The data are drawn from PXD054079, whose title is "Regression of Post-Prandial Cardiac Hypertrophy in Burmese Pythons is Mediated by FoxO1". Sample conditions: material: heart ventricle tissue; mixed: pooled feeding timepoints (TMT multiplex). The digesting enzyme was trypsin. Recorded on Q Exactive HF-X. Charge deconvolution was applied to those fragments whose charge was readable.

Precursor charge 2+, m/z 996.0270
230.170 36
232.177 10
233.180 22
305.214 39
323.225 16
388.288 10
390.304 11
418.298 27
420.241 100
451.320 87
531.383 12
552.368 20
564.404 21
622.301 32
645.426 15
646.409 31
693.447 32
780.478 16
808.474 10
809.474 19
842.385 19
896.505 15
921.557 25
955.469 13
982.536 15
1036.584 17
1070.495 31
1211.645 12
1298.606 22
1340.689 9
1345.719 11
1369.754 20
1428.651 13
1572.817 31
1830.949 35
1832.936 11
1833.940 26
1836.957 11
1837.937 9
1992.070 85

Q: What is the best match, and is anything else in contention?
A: (+304.21)-N(+0.98)SDGYIDLDELK(+304.21)
How sure: near certain
Competing matches: none in contention

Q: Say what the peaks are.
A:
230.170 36 n/a
232.177 10 n/a
233.180 22 n/a
305.214 39 whole tag
323.225 16 n/a
388.288 10 n/a
390.304 11 n/a
418.298 27 n/a
420.241 100 b1
451.320 87 y1
531.383 12 n/a
552.368 20 n/a
564.404 21 y2
622.301 32 b3
645.426 15 n/a
646.409 31 n/a
693.447 32 y3
780.478 16 n/a
808.474 10 y4
809.474 19 n/a
842.385 19 b5
896.505 15 n/a
921.557 25 y5
955.469 13 b6
982.536 15 n/a
1036.584 17 y6
1070.495 31 b7
1211.645 12 n/a
1298.606 22 b9
1340.689 9 n/a
1345.719 11 n/a
1369.754 20 y9
1428.651 13 n/a
1572.817 31 n/a
1830.949 35 n/a
1832.936 11 n/a
1833.940 26 n/a
1836.957 11 n/a
1837.937 9 n/a
1992.070 85 n/a

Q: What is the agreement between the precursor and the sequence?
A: Calculated m/z: 996.0269; error: +0.1 ppm.